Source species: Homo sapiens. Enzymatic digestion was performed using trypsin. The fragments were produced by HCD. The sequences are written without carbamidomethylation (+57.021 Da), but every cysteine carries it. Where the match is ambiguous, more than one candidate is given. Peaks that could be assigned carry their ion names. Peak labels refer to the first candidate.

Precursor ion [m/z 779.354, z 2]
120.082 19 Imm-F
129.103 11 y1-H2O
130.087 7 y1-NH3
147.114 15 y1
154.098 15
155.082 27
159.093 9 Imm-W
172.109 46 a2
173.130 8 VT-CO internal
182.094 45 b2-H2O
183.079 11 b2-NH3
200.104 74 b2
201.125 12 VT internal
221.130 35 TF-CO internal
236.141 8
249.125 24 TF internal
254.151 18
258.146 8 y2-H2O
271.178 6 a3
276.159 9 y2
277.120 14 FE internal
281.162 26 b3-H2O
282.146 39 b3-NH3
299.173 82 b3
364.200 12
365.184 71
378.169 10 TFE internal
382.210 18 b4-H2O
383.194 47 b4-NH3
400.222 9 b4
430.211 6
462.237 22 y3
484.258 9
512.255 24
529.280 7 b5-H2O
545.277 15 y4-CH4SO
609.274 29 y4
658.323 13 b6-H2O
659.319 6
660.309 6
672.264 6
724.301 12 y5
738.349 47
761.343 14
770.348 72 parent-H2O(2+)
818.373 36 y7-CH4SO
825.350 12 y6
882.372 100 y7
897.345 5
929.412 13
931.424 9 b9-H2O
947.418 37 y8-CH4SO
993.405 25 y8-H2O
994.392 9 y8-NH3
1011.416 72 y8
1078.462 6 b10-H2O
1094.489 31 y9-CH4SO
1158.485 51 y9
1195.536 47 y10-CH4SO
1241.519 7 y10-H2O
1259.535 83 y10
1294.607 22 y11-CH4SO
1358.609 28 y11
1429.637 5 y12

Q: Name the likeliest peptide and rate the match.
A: QAVTFEGTDM(+15.99)WEK (confidence 0.99)

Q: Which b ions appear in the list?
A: b2, b3 and b4.

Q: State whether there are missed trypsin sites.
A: None present.